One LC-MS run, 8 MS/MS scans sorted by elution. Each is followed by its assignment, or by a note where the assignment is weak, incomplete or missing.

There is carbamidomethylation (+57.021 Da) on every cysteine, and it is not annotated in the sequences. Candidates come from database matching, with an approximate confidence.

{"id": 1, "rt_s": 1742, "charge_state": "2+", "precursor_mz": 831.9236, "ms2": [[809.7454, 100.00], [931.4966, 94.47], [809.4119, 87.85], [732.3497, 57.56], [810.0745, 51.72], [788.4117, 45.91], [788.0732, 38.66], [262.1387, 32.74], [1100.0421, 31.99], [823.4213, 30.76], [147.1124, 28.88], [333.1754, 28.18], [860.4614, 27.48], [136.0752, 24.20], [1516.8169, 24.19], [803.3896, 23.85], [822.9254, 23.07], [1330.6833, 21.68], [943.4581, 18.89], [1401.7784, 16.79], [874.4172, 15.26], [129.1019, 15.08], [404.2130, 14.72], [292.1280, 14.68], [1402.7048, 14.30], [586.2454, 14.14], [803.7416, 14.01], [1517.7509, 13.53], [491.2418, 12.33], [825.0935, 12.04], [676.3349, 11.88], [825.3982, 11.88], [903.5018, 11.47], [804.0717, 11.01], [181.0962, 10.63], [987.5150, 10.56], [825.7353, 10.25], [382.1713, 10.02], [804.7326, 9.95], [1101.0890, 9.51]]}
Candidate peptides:
1. [+42.0106]-RSGVAYIAAPSGSAADK (0.99)
Modifications: acetylation on the N-terminus
Theoretical neutral mass: 1661.8373 Da
Matched peaks: 129.1019 (y1-H2O+); 136.0752 (immonium Y); 147.1124 (y1+); 262.1387 (y2+); 333.1754 (y3+); 404.2130 (y4+); 491.2418 (y5+); 676.3349 (b6+); 732.3497 (y8+); 803.3896 (y9+); 822.9254 (precursor-H2O++); 823.4213 (precursor-H2O++ 13C); 860.4614 (b8+); 874.4172 (y10+); 903.5018 (a9+); 931.4966 (b9+); 987.5150 (y11+); 1330.6833 (b14+)

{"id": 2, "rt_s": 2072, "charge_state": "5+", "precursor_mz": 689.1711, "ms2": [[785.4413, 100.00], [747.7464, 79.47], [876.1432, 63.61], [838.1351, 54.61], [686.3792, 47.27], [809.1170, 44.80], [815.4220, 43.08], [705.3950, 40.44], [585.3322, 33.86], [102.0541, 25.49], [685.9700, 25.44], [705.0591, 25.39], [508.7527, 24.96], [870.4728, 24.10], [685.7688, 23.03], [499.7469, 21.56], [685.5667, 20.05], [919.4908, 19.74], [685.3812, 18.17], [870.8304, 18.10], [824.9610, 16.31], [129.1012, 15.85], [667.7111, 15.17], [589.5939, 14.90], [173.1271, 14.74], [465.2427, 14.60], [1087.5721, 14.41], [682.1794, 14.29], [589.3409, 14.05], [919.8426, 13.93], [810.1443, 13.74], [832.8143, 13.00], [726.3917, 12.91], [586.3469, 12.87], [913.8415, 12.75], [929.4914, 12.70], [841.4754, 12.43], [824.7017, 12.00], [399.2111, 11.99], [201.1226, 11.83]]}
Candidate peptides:
1. VRSLETENSALQLQVTEREEVRGRELTGLK isolated at M+1 (0.35)
2. VRSLETENSALQLQ[+0.9840]VTEREEVRGRELTGLK (0.25)
3. VRSLETENSALQ[+0.9840]LQVTEREEVRGRELTGLK (0.25)
Matched peaks (best match): 102.0541 (immonium E); 129.1012 (y1-H2O+); 201.1226 (y4-NH3++); 399.2111 (b7-H2O++); 499.7469 (b9-H2O++); 508.7527 (b9++); 585.3322 (b5+); 685.5667 (precursor-NH3^5); 685.7688 (precursor-NH3^5 13C); 685.9700 (precursor-NH3^5 13C2); 686.3792 (b6+); 705.0591 (y18+++); 705.3950 (y18+++ 13C); 747.7464 (y19+++); 785.4413 (y20+++); 809.1170 (y21+++); 815.4220 (b7+); 838.1351 (y22+++); 876.1432 (y23+++)

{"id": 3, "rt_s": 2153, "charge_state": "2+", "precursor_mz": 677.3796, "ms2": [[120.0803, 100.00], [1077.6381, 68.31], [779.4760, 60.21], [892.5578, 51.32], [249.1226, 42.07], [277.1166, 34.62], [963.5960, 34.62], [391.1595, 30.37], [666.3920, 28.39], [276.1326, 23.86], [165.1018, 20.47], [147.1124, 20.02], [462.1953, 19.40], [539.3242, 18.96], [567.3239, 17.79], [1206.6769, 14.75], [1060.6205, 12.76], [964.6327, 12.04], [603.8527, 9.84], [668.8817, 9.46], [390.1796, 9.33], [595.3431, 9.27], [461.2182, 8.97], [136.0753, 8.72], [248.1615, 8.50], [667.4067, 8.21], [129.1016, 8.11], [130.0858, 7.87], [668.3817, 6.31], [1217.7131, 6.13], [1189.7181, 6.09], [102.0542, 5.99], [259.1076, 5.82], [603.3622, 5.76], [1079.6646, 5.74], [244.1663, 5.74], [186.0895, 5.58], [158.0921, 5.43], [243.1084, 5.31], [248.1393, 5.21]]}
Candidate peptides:
1. FQ[+0.9840]NALLVRYTK (0.95)
Modifications: deamidation on Q2
Theoretical neutral mass: 1352.7452 Da
Matched peaks: 120.0803 (immonium F); 129.1016 (y1-H2O+); 130.0858 (y1-NH3+); 136.0753 (immonium Y); 147.1124 (y1+); 248.1615 (y2+); 249.1226 (a2+); 259.1076 (b2-H2O+); 277.1166 (b2+); 391.1595 (b3+); 462.1953 (b4+); 539.3242 (y9++); 567.3239 (y4+); 666.3920 (y5+); 779.4760 (y6+); 892.5578 (y7+); 963.5960 (y8+); 1060.6205 (y9-NH3+); 1077.6381 (y9+); 1206.6769 (y10+)

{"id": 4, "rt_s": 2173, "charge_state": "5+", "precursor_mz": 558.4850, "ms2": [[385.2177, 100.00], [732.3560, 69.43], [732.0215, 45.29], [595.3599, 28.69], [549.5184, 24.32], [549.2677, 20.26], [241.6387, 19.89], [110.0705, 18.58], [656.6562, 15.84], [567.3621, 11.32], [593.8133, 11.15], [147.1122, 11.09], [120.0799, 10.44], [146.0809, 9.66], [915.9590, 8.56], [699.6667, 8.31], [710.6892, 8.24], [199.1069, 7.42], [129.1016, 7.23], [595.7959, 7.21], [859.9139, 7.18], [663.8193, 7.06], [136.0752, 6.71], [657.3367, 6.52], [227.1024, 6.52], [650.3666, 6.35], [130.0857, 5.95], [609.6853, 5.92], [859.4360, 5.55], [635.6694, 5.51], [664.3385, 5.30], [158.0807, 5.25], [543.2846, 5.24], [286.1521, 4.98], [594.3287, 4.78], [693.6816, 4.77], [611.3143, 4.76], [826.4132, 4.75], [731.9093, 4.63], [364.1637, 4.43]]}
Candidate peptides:
1. REVPIPEHIDIYHLTREM[+15.9949]PPSDK (0.99)
Modifications: oxidation on M18
Theoretical neutral mass: 2787.4014 Da
Matched peaks: 110.0705 (immonium H); 129.1016 (y1-H2O+); 130.0857 (y1-NH3+); 136.0752 (immonium Y); 147.1122 (y1+); 199.1069 (PE-CO internal); 227.1024 (PE internal); 241.6387 (b4++); 286.1521 (b2+); 385.2177 (b3+); 543.2846 (y5+); 567.3621 (a5+); 593.8133 (b10++); 595.3599 (b5+); 650.3666 (b11++); 656.6562 (y16+++); 663.8193 (y11++); 699.6667 (y17+++); 732.0215 (y18+++); 732.3560 (y18+++ 13C); 915.9590 (y15++)

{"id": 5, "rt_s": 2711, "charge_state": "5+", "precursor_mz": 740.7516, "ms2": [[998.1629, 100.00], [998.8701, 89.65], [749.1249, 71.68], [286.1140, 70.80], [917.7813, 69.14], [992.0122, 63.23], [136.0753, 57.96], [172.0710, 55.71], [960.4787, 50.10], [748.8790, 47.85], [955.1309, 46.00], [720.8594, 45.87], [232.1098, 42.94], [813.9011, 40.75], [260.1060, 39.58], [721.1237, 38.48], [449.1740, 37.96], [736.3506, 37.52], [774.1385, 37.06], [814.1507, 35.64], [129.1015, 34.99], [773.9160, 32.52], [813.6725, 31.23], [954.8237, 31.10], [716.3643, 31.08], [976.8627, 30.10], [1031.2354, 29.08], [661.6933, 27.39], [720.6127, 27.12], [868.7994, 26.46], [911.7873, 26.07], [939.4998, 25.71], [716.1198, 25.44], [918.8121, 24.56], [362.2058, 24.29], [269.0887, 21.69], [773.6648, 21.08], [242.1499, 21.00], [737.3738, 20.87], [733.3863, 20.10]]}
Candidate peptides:
1. NGNYCVLQM[+15.9949]DQSYKPDENEVRTLFGLHLSQK (0.90)
Modifications: oxidation on M9
Theoretical neutral mass: 3698.7457 Da
Matched peaks: 129.1015 (y1-H2O+); 136.0753 (immonium Y); 172.0710 (b2+); 269.0887 (b3-NH3+); 286.1140 (b3+); 362.2058 (y3+); 449.1740 (b4+); 917.7813 (y23+++); 960.4787 (y24+++); 992.0122 (y17++); 998.1629 (y25+++)

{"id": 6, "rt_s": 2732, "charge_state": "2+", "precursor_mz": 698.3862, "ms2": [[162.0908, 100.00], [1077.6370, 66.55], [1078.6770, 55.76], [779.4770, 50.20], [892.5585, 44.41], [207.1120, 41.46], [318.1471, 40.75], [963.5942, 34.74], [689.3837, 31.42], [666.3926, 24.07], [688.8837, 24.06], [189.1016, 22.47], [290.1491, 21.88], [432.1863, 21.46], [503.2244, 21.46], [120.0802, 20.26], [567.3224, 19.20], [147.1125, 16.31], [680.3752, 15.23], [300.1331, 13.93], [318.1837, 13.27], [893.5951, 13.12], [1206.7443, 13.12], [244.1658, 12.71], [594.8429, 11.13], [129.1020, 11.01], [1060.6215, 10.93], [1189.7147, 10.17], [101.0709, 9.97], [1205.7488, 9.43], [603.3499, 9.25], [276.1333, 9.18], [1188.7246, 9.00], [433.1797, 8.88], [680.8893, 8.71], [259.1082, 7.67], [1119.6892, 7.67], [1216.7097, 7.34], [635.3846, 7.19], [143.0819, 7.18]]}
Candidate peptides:
1. [+43.0058]-FQNALLVRYTK (0.99)
Modifications: carbamylation on the N-terminus
Theoretical neutral mass: 1394.7670 Da
Matched peaks: 101.0709 (immonium Q); 120.0802 (immonium F); 129.1020 (y1-H2O+); 147.1125 (y1+); 433.1797 (b3+); 567.3224 (y4+); 594.8429 (y10-NH3++); 603.3499 (y10++); 666.3926 (y5+); 689.3837 (precursor-H2O++); 779.4770 (y6+); 892.5585 (y7+); 963.5942 (y8+); 1060.6215 (y9-NH3+); 1077.6370 (y9+)

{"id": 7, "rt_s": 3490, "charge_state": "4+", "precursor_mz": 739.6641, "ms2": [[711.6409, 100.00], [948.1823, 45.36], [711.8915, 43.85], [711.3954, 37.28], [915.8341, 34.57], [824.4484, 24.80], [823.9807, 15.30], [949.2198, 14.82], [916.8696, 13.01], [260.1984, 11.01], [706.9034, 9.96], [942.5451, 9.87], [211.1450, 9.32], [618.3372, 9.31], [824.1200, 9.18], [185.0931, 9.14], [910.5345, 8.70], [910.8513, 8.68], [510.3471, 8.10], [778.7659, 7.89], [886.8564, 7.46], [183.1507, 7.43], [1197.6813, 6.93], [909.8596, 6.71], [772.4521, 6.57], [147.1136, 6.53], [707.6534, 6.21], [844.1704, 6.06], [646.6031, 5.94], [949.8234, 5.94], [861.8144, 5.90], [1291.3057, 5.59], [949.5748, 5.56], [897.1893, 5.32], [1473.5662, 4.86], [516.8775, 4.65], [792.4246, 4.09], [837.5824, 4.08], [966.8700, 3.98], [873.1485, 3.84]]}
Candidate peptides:
1. IPSETLNRILGDPEALRDLLNN[+0.9840]HILK (0.30)
2. IPSETLNRILGDPEALRDLLN[+0.9840]NHILK (0.20)
3. IPSETLNRILGDPEALRDLLNNHILK isolated at M+1 (0.10)
Matched peaks (best match): 147.1136 (y1+); 183.1507 (a2+); 211.1450 (b2+); 260.1984 (y2+); 510.3471 (y4+); 711.3954 (y25++++); 711.6409 (y25++++ 13C); 711.8915 (y25++++ 13C2); 772.4521 (y20+++); 823.9807 (y14++); 915.8341 (y24+++); 948.1823 (y25+++)

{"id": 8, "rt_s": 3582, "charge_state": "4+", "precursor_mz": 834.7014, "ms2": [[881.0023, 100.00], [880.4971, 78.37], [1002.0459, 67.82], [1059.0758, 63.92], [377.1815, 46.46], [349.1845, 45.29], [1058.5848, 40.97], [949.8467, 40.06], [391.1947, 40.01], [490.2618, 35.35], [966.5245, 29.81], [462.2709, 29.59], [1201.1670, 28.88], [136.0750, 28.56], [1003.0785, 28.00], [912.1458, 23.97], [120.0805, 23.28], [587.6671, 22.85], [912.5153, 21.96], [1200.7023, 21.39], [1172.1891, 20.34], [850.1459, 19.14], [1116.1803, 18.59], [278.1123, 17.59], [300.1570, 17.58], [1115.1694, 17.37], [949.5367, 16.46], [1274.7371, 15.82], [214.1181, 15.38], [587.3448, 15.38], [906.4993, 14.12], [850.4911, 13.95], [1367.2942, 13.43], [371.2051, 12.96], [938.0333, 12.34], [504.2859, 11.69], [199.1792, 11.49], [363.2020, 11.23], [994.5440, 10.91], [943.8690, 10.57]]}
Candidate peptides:
1. VGGYILGEFGNLIAGDPRSSPLIQFHLLHSK (0.90)
Modifications: none
Theoretical neutral mass: 3334.7826 Da
Matched peaks: 120.0805 (immonium F); 136.0750 (immonium Y); 214.1181 (b3+); 278.1123 (GGY internal); 300.1570 (LGE internal); 349.1845 (a4+); 371.2051 (y3+); 377.1815 (b4+); 391.1947 (GGYI internal); 462.2709 (a5+); 490.2618 (b5+); 587.3448 (y15+++); 880.4971 (y15++); 881.0023 (y15++ 13C); 938.0333 (y16++); 966.5245 (y17++); 1002.0459 (y18++); 1058.5848 (y19++)

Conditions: The sample was taken from Homo sapiens. Peptides were generated by digestion with trypsin. The data were collected using HCD fragmentation.